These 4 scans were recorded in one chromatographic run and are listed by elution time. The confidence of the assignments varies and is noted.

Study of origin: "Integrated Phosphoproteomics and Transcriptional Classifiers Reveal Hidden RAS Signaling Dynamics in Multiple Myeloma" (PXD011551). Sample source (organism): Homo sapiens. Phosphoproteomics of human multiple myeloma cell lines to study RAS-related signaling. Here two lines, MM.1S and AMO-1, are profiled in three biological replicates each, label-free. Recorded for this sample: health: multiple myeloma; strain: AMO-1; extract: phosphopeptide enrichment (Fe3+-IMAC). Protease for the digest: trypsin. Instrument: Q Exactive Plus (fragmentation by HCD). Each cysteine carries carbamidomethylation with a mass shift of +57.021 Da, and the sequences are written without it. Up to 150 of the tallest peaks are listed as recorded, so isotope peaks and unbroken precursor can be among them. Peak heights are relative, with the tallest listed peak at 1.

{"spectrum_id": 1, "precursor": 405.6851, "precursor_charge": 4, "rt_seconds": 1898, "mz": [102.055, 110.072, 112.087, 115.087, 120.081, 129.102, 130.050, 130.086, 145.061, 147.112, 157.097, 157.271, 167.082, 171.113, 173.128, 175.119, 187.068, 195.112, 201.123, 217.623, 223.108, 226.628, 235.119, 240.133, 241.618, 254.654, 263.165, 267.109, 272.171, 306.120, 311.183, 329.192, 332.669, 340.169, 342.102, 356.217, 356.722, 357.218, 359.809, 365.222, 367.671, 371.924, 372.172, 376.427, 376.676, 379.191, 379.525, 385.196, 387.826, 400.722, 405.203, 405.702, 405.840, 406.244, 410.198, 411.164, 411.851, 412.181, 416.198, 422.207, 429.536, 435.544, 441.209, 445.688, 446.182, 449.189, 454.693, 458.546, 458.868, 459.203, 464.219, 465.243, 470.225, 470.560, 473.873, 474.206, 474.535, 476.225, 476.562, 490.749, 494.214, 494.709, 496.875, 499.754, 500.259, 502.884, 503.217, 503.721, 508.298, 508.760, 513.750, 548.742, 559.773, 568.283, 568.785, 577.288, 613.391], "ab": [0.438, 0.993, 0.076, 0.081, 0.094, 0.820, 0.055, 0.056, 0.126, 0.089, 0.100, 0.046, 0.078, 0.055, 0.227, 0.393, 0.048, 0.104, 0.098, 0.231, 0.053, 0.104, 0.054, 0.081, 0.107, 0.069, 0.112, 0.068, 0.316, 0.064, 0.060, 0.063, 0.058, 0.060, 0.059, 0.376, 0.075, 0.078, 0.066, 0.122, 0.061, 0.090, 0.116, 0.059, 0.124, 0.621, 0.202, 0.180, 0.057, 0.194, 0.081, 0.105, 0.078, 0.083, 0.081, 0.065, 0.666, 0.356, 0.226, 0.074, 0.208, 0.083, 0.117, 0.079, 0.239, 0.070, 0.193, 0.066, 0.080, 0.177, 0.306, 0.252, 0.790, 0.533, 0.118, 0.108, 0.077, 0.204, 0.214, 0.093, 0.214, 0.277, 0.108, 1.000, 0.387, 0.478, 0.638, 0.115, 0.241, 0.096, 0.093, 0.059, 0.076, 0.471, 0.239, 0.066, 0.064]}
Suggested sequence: LSGEHS(+79.97)ESSTPRPR
Probability: 0.95
Modifications: phosphorylation on S6
Elemental formula: C62H103N22O27P
Bond coverage: 9 of 13
Source protein: Pogo transposable element with ZNF domain (POGZ, Q7Z3K3)
Residues: 1359-1372
Residues whose order the peaks leave open: G3-E4, S8-T10, P11-R12
Marked peaks: imm(E) (102.06) | imm(H) (110.07) | imm(R-NH3) (112.09) | a_2+ (173.13) | y_1+ (175.12) | b_2+ (201.12) | b_3-H2O+ (240.13) | y_4-NH3++ (254.65) | y_4++ (263.17) | y_2+ (272.17) | y_7++ (400.72) | internal SGEH (411.16) | y_10+++ (411.85) | y_8++ (465.24) | y_12+++ (473.87) | y_12+++ iso1 (474.21) | y_9-H3PO4++ (499.75) | y_9-H3PO4++ iso1 (500.26) | y_13+++ (502.88) | y_13+++ iso1 (503.22) | y_4-NH3+ (508.30) | y_9++ (548.74) | y_10-H3PO4++ (568.28) | y_10-H3PO4++ iso1 (568.79)

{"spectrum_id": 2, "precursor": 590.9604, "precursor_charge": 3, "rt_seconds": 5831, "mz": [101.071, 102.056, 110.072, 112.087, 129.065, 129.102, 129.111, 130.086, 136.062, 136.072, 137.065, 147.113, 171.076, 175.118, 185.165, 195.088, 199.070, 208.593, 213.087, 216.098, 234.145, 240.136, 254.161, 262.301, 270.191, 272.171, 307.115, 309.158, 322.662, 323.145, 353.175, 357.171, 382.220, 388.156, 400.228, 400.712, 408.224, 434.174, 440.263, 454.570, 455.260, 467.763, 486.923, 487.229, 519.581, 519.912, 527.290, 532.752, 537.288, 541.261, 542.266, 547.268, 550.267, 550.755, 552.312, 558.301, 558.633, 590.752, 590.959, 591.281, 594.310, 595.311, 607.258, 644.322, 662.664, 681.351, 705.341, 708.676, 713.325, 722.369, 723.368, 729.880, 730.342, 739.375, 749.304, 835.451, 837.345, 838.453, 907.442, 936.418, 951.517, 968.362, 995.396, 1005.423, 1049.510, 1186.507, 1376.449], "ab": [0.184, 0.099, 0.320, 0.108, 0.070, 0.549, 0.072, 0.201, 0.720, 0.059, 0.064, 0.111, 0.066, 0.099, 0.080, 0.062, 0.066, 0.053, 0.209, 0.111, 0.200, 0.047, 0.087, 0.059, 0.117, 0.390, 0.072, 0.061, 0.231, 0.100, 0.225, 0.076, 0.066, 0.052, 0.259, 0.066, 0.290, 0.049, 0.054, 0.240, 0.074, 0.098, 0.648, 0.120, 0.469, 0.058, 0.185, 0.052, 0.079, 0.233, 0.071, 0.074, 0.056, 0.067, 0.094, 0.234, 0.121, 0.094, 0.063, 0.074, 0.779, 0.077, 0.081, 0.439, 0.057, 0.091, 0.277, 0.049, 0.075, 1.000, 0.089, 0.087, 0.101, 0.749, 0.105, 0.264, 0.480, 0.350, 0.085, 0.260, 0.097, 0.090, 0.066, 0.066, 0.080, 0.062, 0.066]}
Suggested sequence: RLSTS(+79.97)PDVIQGHQPR
Probability: 0.50
Alternative assignments: RLS(+79.97)TSPDVIQGHQPR (0.30); RLST(+79.97)SPDVIQGHQPR (0.20)
Source protein: Ubiquitin-conjugating enzyme E2 J1 (UBE2J1, Q9Y385)
Residues: 264-278
Marked peaks under the best match: imm(Q) (101.07) | imm(H) (110.07) | imm(R-NH3) (112.09) | a_1+ (129.11) | y_1+ (175.12) | internal GH (195.09) | internal PD (213.09) | y_2-H2O+ (254.16) | b_2+ (270.19) | y_2+ (272.17) | internal QGH (323.15) | y_6-NH3++ (353.18) | y_3-H2O+ (382.22) | y_3+ (400.23) | b_4-H2O+ (440.26) | y_8++ (467.76) | b_5-H3PO4+ (527.29) | y_4+ (537.29) | p-H3PO4+++ (558.30) | p-H3PO4+++ iso1 (558.63) | p+++ (590.96) | y_5+ (594.31) | y_5+ iso1 (595.31) | b_5-H2O+ (607.26) | y_6-NH3+ (705.34) | y_6+ (722.37) | y_6+ iso1 (723.37) | b_7-H3PO4+ (739.38) | y_7+ (835.45) | b_7+ (837.35) | b_8+ (936.42) | b_9-H3PO4+ (951.52) | b_9+ (1049.51)

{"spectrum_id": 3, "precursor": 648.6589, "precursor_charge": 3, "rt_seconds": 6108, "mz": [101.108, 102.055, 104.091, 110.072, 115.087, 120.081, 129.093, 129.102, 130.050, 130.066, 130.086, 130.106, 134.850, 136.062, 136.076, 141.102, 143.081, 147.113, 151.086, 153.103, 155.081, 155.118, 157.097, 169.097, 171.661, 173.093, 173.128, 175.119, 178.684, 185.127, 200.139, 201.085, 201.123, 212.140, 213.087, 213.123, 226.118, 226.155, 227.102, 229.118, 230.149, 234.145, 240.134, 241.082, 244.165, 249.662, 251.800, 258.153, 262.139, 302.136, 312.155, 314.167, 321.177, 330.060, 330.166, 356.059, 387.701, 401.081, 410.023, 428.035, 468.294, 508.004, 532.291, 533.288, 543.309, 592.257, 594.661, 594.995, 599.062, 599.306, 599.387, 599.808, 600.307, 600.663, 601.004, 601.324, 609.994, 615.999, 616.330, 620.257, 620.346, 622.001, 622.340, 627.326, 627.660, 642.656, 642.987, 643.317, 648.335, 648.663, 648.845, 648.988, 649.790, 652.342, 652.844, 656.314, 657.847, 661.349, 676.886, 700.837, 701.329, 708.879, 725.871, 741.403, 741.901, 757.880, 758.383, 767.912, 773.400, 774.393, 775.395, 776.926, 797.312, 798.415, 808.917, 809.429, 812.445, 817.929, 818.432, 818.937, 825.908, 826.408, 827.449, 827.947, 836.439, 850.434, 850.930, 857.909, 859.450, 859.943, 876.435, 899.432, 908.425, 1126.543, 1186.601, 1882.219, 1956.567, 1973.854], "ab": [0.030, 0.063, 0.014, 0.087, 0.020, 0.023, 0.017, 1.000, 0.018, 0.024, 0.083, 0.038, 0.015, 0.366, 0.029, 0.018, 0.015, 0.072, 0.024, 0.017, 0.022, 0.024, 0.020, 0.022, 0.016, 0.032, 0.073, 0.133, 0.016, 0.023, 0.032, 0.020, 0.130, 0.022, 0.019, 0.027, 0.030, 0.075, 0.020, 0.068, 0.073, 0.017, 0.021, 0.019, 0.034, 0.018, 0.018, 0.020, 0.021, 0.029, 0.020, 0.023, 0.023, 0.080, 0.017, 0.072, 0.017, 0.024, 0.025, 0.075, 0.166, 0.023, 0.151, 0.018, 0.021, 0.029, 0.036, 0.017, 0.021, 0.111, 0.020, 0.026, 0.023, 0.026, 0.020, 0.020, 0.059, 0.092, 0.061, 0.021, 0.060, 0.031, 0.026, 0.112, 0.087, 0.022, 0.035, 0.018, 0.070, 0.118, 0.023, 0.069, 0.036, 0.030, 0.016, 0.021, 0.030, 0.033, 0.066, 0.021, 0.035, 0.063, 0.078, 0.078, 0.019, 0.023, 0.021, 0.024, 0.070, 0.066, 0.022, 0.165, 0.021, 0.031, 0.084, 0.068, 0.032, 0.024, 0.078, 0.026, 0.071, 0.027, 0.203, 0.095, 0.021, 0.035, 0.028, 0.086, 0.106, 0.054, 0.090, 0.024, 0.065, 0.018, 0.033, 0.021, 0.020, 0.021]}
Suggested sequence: KTAEISSTALRSS(+79.97)PIM(+15.99)R
Probability: 0.80
Alternative assignments: KTAEISSTALRS(+79.97)SPIM(+15.99)R (0.15)
Source protein: Inositol hexakisphosphate and diphosphoinositol-pentakisphosphate kinase 2 (PPIP5K2, O43314)
Residues: 1160-1176
Marked peaks under the best match: a_1+ (101.11) | imm(E) (102.06) | y_1+ (175.12) | b_2-H2O+ (212.14) | b_2-NH3+ (213.12) | b_2+ (230.15) | y_2-CH4SO+ (258.15) | internal TAE (302.14) | internal EIS-H2O (312.16) | internal EIS (330.17) | y_4-CH4SO+ (468.29) | y_4+ (532.29) | b_5+ (543.31) | p-H3PO4+++ (616.00) | p-H3PO4+++ iso1 (616.33) | p-CH4SO+++ (627.33) | p-CH4SO+++ iso1 (627.66) | p-H2O+++ (642.66) | p-NH3+++ (642.99) | p-NH3+++ iso1 (643.32) | y_12-H3PO4++ (652.34) | y_12-H3PO4++ iso1 (652.84) | b_13-H3PO4++ (657.85) | y_12++ (701.33) | y_13-H3PO4++ (708.88) | y_13-CH4SO++ (725.87) | y_13++ (757.88) | y_13++ iso1 (758.38) | y_14-H3PO4++ (773.40) | y_15-H3PO4++ (808.92) | b_8+ (818.43) | y_15-CH4SO++ (825.91) | y_15-CH4SO++ iso1 (826.41) | b_16-H3PO4++ (836.44) | y_15++ (857.91) | y_16-H3PO4++ (859.45) | b_16-H2O++ (876.44) | y_16-H2O++ (899.43) | y_16++ (908.43) | y_9+ (1126.54)

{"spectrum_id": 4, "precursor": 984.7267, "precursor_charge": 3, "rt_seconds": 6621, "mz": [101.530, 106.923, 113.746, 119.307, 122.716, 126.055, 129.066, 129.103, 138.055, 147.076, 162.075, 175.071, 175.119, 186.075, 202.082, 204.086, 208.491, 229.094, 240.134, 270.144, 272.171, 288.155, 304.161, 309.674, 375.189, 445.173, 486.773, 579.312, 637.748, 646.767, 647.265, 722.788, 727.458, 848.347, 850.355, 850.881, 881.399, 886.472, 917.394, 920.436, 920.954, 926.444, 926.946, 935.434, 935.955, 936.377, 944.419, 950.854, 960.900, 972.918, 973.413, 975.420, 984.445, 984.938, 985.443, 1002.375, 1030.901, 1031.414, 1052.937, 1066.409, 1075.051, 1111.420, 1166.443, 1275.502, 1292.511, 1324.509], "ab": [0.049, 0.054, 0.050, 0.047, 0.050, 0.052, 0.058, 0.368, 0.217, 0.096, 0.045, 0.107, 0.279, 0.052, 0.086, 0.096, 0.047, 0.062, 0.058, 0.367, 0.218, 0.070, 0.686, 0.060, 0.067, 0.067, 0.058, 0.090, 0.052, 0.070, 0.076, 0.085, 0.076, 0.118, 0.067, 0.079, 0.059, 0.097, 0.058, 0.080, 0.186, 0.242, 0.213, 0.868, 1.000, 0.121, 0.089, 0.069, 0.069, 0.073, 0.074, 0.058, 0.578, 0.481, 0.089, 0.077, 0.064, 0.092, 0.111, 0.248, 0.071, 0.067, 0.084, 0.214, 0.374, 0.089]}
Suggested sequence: SSLSNNECGSLDKTS(+79.97)PEMSNSNNDER
Probability: 0.65
Alternative assignments: SSLSNNECGS(+79.97)LDKTSPEMSNSNNDER (0.15); SSLSNNECGSLDKT(+79.97)SPEMSNSNNDER (0.05)
Source protein: Telomere-associated protein RIF1 (RIF1, Q5UIP0)
Residues: 1148-1173
Marked peaks under the best match: a_2+ (147.08) | b_2+ (175.07) | y_1+ (175.12) | b_3-H2O+ (270.14) | b_3+ (288.16) | y_2+ (304.16) | b_4+ (375.19) | internal PEMS (445.17) | y_11-H2O++ (637.75) | y_11++ (646.77) | y_5+ (647.27) | y_7+ (848.35) | y_18++ (1030.90) | y_9+ (1066.41) | y_20-H2O++ (1166.44) | y_11-NH3+ (1275.50) | y_11+ (1292.51) | y_23-NH3++ (1324.51)